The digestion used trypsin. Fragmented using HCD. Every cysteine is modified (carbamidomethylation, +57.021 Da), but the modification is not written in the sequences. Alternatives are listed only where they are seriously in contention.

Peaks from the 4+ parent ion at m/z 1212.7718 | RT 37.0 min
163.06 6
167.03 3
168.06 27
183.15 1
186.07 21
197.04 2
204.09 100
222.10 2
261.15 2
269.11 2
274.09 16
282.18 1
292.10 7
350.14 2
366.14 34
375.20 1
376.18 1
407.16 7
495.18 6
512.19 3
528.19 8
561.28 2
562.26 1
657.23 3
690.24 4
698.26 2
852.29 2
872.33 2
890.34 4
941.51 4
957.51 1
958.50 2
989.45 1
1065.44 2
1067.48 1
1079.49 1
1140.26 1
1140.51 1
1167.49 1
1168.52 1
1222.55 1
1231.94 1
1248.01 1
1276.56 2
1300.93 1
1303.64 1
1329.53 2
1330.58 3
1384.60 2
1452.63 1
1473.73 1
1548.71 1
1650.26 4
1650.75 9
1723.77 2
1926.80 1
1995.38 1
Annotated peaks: 261.15 [y3] | 375.20 [y4] | 561.28 [y5] | 941.51 [y9] | 1473.73 [y14] | 269.11 [b2] | 890.34 [b7] | 872.33 [b7-H2O] | 168.06 [ox HexNAc-2H2O] | 186.07 [ox HexNAc-H2O] | 204.09 [ox HexNAc] | 274.09 [ox NeuAc-H2O] | 292.10 [ox NeuAc] | 366.14 [ox HexHexNAc] | 528.19 [ox Hex2HexNAc] | 657.23 [ox HexHexNAcNeuAc] | 1548.71 [Y0++] | 1650.26 [Y1++] | 282.18 [internal-PIA] | 1650.75 [Y1++ isotope]
Peptide call: MHYDQSQPPYYNVTAM(ox)NVPIAVWNGGK with an N-glycan of about 1752 Da, composition not settled [90%]